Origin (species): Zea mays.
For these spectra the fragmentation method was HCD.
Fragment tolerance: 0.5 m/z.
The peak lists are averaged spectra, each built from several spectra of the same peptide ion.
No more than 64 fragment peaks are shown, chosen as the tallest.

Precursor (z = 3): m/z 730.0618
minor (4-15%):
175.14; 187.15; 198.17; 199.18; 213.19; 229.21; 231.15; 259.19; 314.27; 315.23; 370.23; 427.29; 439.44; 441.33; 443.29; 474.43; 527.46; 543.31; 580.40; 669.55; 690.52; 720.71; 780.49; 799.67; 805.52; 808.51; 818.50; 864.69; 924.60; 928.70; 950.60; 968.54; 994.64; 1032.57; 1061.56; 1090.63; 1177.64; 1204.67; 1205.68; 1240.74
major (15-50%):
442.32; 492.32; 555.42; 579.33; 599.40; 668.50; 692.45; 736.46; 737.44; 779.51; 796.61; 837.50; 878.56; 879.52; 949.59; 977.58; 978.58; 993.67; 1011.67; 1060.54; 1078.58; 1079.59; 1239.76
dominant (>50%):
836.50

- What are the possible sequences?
  1. KVDVLLQQSVELGSLSDTEK 99%

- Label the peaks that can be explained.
  259.19: y2-NH3; 315.23: a3; 442.32: b4; 443.29: b4+i; 492.32: y4; 527.46: a5; 555.42: b5; 579.33: y5; 580.40: y5+i; 668.50: b6; 669.55: b6+i; 692.45: y6; 779.51: y7; 780.49: y7+i; 796.61: b7; 805.52: b15^2; 818.50: y8-H2O; 836.50: y8; 837.50: y8+i; 924.60: b8; 949.59: y9; 950.60: y9+i; 993.67: b9-H2O; 1011.67: b9; 1078.58: y10; 1079.59: y10+i; 1177.64: y11; 1239.76: b11; 1240.74: b11+i

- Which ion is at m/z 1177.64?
  At m/z 1177.64: y11, corresponding to the last 11 residues (VELGSLSDTEK), charge 1+.

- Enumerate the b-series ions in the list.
  b4, b5, b6, b7, b8, b9, b11 and b15.

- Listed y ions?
  y4, y5, y6, y7, y8, y9, y10 and y11.